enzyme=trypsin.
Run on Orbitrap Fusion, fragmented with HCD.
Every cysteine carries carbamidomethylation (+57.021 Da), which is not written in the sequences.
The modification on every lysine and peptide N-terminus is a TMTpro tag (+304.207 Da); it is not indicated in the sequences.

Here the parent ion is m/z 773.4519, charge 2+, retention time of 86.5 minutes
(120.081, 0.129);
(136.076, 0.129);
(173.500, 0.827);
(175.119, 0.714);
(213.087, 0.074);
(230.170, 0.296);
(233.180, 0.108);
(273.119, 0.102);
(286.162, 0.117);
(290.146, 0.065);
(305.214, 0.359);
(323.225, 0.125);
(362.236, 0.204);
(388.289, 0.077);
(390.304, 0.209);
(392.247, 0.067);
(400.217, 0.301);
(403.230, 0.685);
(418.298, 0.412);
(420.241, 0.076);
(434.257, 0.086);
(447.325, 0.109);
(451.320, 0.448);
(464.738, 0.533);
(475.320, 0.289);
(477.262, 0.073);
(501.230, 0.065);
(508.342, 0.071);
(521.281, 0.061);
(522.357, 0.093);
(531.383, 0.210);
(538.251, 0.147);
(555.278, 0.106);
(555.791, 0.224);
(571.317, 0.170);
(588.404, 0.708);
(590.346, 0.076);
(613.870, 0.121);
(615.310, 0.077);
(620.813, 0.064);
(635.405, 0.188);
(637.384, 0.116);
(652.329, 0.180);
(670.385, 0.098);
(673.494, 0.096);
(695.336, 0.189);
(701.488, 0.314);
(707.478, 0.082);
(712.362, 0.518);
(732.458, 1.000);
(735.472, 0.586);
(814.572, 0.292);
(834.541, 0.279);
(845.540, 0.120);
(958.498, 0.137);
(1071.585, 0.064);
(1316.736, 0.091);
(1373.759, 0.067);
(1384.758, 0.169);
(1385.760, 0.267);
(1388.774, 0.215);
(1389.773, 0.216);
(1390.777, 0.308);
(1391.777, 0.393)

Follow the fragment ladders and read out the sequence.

The neutral mass of the precursor (m/z 773.4519, 2+) is 1544.889 Da.

With water plus a proton (19.018) as the starting point, the y ladder from the C-terminus reads:
y1 175.119: +156.101 = R
y2 290.146: +115.027 = D
y3 403.230: +113.084 = L/I
y5 615.310: +212.080 = a gap (could be D + P, in either order)
y6 712.362: +97.052 = P
y8 958.498: +246.136 = a gap (could be F + V, in either order)
y9 1071.585: +113.087 = L/I
Final y -> MH+: 474.31 = a gap (could be A + V, or G + L/I, after taking off the terminal +304.21, in either order)

We read the b series from the N-terminus, starting from a proton (1.007):
b1 362.236: +361.229 = G with the terminal +304.21
b2 475.320: +113.084 = L/I
b3 588.404: +113.084 = L/I
b4 735.472: +147.068 = F
b5 834.541: +99.069 = V

Combined: GLLFVP<gap 212.080>LDR. These steps give only the mass of each gap. Any L could be I.

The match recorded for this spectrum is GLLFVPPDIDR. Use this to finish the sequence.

212.080: PD, 212.080 by calculation
The peptide's calculated mass is 1544.889 Da.

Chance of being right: 99%
Fragment matches: 175.119 -> y1 +R, 290.146 -> y2 +D, 403.230 -> y3 +I, 615.310 -> y5 +PD, 712.362 -> y6 +P, 958.498 -> y8 +FV, 1071.585 -> y9 +L, 362.236 -> b1 +G, 475.320 -> b2 +L, 588.404 -> b3 +L, 735.472 -> b4 +F, 834.541 -> b5 +V, 273.119 -> y2-NH3, 501.230 -> y4-NH3, 695.336 -> y6-NH3, 447.325 -> a2, 707.478 -> a4, 538.251 -> PPDID internal, 120.081 -> Imm-F, 305.214 -> cleaved tag